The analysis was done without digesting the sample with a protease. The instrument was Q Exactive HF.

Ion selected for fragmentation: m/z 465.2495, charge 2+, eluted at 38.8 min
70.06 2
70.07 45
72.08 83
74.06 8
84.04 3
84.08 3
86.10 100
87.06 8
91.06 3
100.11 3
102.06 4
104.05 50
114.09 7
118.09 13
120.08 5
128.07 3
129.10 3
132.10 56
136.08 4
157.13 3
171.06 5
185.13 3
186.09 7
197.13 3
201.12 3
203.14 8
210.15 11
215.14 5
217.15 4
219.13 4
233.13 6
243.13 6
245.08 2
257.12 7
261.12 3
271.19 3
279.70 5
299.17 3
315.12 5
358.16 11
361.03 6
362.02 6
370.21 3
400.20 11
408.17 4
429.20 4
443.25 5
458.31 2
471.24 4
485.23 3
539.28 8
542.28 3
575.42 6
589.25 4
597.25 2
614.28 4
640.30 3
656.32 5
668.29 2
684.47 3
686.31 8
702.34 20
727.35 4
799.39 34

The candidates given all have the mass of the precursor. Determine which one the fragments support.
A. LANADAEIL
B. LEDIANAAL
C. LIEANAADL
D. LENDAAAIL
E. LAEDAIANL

Chosen: B (LEDIANAAL).

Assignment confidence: 0.99
Fragment ions: 84.04 [E-H2O immonium] | 86.10 [L/I immonium] | 87.06 [N immonium] | 102.06 [E immonium] | 114.09 [y1-H2O] | 132.10 [y1] | 185.13 [y2-H2O] | 203.14 [y2] | 215.14 [a2] | 243.13 [b2] | 257.12 [internal ANA] | 299.17 [internal IAN] | 358.16 [b3] | 370.21 [y4-H2O] | 429.20 [internal EDIA] | 443.25 [a4] | 471.24 [b4] | 542.28 [b5] | 656.32 [b6] | 727.35 [b7] | 799.39 [y8-NH3]